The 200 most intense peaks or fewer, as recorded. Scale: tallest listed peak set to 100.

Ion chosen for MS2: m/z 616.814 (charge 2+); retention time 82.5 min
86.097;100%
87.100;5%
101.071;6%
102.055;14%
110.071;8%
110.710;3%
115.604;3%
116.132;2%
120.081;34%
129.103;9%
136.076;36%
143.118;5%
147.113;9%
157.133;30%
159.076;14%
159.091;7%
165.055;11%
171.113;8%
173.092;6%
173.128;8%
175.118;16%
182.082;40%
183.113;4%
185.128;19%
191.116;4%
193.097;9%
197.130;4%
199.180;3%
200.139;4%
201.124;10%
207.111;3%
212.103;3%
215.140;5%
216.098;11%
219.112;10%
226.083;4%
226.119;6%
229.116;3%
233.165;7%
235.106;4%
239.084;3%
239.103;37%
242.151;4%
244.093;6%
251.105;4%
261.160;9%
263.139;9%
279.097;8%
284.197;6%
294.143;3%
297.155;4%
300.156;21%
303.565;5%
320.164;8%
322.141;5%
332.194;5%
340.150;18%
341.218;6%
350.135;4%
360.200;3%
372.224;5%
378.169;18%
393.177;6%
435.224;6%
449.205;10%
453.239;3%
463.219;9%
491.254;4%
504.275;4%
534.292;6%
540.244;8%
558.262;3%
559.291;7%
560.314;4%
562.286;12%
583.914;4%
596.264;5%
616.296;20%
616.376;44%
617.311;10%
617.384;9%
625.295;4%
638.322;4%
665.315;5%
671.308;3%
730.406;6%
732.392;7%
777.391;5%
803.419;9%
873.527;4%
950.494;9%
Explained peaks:
| m/z | ion |
|---|---|
| 182.082 | y1 +Y |
| 239.103 | y2 +G |
| 340.150 | y3 +T |
| 558.262 | y5 +FA |
| 185.128 | b2 +AI |
| 300.156 | b3 +D |
| 463.219 | b4 +Y |
| 562.286 | b5 +V |
| 322.141 | y3-H2O |
| 393.177 | y4-H2O |
| 540.244 | y5-H2O |
| 157.133 | a2 |
| 435.224 | a4 |
| 534.292 | a5 |
| 159.076 | internal-TG |
| 173.092 | internal-AT |
| 191.116 | internal-FA-CO |
| 219.112 | internal-FA |
| 233.165 | internal-IF-CO |
| 251.105 | internal-DY-CO |
| 261.160 | internal-IF |
| 263.139 | internal-YV |
| 279.097 | internal-DY |
| 320.164 | internal-FAT |
| 378.169 | internal-DYV |
| 491.254 | internal-IDYV |
| 86.097 | imm. L/I |
| 120.081 | imm. F |
| 136.076 | imm. Y |
| 87.100 | imm. L/I M+1 |
Call: AIDYVIFATGY
Reliability: very strong
Mods: none; Calculated mass: 1231.6125 Da; Bonds covered: 8 of 10; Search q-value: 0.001

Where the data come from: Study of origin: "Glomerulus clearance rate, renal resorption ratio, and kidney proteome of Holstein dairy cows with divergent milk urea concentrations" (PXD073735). The material is from Bos taurus. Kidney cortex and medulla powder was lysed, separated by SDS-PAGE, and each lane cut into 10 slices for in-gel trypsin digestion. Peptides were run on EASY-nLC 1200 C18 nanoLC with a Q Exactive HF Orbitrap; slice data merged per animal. Conditions of this sample: strain: German Holstein; material: kidney cortex and medulla; medium: total mixed ration, 15% crude protein. The peptides result from digestion with trypsin. Instrument: Q Exactive HF.